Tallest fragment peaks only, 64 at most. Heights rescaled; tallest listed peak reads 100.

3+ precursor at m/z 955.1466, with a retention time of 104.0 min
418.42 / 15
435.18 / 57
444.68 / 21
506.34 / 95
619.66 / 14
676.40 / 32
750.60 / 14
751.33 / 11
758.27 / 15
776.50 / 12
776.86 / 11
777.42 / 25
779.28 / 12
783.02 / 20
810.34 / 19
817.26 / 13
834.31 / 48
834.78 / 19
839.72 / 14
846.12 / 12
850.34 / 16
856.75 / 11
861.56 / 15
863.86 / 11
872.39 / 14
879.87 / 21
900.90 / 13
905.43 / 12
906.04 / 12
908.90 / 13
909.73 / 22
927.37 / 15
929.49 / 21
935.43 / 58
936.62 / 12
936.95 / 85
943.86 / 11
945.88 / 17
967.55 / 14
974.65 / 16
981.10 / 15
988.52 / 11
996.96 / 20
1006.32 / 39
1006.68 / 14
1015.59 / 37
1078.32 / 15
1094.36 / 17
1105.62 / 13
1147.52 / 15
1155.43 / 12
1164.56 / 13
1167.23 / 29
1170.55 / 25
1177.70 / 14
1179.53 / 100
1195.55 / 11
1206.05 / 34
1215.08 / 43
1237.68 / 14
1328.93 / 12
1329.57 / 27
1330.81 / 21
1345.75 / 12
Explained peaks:
435.18,y3
506.34,y4
676.40,y6
777.42,y7
834.31,y8
935.43,y9
1006.32,y10
1105.62,y11
861.56,b7
879.87,b15²⁺
929.49,b16²⁺
1015.59,b18²⁺
1094.36,b20²⁺
1215.08,b23²⁺
988.52,y10-H2O
1206.05,b23-H2O²⁺
1179.53,b22²⁺ or y22²⁺
936.62,y9 M+1
Shortlist:
1) VM[Oxidation]LM[Oxidation]PEKDPNVDLIMVATGTGIAPYR - tentative
2) VMLM[Oxidation]PEKDPNVDLIM[Oxidation]VATGTGIAPYR - doubtful
3) VM[Oxidation]LMPEKDPNVDLIM[Oxidation]VATGTGIAPYR - doubtful
The site of the modification is ambiguous.

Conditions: Sample origin: Prymnesium parvum. Conditions of this sample: strain: 12B1; material: lyophilized cell pellet; extract: tryptic peptides (urea/SDS lysate). Proteins were subjected to digestion with trypsin. Run on Orbitrap Fusion, fragmented with CID. Fragment masses are of low resolution, good to about 0.5 m/z.